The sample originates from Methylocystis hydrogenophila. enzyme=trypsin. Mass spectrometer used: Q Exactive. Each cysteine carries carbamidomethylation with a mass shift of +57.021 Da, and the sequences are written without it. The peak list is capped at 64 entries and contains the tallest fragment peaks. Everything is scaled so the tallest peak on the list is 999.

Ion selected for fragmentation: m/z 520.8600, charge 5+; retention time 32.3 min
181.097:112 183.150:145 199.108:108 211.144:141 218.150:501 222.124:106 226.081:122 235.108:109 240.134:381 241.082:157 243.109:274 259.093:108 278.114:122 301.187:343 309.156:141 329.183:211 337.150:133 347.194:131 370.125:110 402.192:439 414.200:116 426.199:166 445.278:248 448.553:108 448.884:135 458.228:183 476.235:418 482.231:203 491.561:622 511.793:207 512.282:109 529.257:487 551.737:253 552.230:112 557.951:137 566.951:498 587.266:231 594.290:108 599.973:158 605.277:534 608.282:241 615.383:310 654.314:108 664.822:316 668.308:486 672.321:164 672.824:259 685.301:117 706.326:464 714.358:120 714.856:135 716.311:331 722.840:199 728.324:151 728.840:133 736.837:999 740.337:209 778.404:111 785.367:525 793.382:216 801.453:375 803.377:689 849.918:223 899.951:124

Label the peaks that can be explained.
218.150 is y2, 347.194 is y3, 476.235 is y4, 605.277 is y5, 706.326 is y6, 803.377 is y7, 402.192 is y7²⁺, 243.109 is b2, 414.200 is b7²⁺, 668.308 is b11²⁺, 736.837 is b12²⁺, 491.561 is b12³⁺, 793.382 is b13²⁺, 529.257 is b13³⁺, 849.918 is b14²⁺, 566.951 is b14³⁺, 599.973 is b15³⁺, 329.183 is y3-H2O, 458.228 is y4-H2O, 587.266 is y5-H2O, 785.367 is y7-H2O, 226.081 is b2-NH3, 728.324 is b12-NH3²⁺, 181.097 is int PT-H2O, 199.108 is int PT, 241.082 is int EE-H2O, 259.093 is int EE

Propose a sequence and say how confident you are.
NQKPETEYHAHHILVPTEEEAK
Estimated probability: 99%

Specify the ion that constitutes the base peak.
The peak at m/z 736.837 is the ion b12²⁺, which here means the first 12 residues (NQKPETEYHAHH), charge 2+.